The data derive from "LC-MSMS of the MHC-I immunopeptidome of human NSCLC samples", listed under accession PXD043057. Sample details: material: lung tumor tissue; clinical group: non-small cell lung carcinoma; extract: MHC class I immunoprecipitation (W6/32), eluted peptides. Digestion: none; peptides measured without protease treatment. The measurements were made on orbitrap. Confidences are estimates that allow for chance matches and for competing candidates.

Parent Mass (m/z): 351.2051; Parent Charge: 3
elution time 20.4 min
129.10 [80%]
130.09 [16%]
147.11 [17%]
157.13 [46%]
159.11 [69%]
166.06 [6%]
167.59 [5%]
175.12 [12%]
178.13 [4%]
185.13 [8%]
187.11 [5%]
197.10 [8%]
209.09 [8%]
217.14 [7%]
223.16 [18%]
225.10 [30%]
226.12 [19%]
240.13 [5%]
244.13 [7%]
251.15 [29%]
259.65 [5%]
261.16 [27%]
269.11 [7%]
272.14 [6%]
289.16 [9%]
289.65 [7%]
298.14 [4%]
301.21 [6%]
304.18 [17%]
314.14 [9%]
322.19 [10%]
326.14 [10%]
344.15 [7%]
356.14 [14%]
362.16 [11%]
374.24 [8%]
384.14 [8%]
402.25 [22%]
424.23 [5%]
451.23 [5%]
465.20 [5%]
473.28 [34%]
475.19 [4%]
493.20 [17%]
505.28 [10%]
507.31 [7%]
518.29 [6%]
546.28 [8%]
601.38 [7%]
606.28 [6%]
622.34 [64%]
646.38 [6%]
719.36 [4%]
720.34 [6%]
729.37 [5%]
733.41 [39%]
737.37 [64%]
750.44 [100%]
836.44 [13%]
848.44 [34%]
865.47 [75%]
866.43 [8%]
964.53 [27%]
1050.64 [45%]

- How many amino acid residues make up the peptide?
  Residues: 9.

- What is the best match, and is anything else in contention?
  1. HLAEKALNR (near certain, 99%)

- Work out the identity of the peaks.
  y(1) = 175.12, a(2) = 223.16, b(4)++ = 226.12, b(2) = 251.15, y(2)-NH3 = 272.14, y(2) = 289.16, b(3)-H2O = 304.18, b(3) = 322.19, y(3) = 402.25, b(4) = 451.23, y(4) = 473.28, y(5) = 601.38
Likely interfering peptide: SVDSRFRGK/3 at m/z 351.19, with y(1) = 147.11, b(2) = 187.11, y(4) = 507.31, y(6) = 750.44, b(7) = 848.44, y(7) = 865.47, y(8) = 964.53